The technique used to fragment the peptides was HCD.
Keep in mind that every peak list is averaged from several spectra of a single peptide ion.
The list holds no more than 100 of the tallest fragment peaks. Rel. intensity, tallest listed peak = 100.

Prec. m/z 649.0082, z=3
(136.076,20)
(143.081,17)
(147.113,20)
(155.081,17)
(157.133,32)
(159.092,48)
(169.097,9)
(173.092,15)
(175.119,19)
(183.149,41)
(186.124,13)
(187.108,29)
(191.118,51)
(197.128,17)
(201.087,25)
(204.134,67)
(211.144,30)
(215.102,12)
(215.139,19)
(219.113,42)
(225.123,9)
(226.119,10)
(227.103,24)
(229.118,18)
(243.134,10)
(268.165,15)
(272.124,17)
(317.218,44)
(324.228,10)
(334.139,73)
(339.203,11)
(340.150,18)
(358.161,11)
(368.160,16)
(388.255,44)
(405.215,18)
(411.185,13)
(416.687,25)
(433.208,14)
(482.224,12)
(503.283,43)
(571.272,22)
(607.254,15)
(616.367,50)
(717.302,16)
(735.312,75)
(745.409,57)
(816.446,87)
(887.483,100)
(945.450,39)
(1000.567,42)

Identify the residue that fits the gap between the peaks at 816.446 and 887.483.
The gap is 71.037, which matches alanine (A), residue mass 71.037.

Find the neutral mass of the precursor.
The calculation (m/z − 1.00728) × 3 returns 1944.003 Da.

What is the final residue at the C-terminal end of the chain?
K, lysine.

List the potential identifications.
{"FADVACAGPLLAAELDALGK": 0.99}

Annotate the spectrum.
143.081 int AA, 147.113 y1, 155.081 int GP, 173.092 int AE-CO, 183.149 int PL-CO, 186.124 y2-H2O, 187.108 y2-NH3, 191.118 a2, 201.087 int AE, 204.134 y2, 211.144 int PL, 215.102 int DV, 215.139 int EL-CO, 219.113 b2, 225.123 int EL-H2O, 226.119 int AGP, 229.118 int LD, 243.134 int EL, 268.165 int GPL, 272.124 int AAE, 317.218 y3, 324.228 int PLL, 334.139 b3, 339.203 int AGPL, 340.150 int ELD-H2O, 358.161 int ELD, 388.255 y4, 405.215 a4, 433.208 b4, 503.283 y5, 607.254 b6, 616.367 y6, 717.302 b8-H2O, 735.312 b8, 745.409 y7, 816.446 y8, 887.483 y9, 945.450 b10, 1000.567 y10

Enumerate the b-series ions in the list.
b2, b3, b4, b6, b8 and b10.

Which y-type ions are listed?
y1, y2, y3, y4, y5, y6, y7, y8, y9 and y10.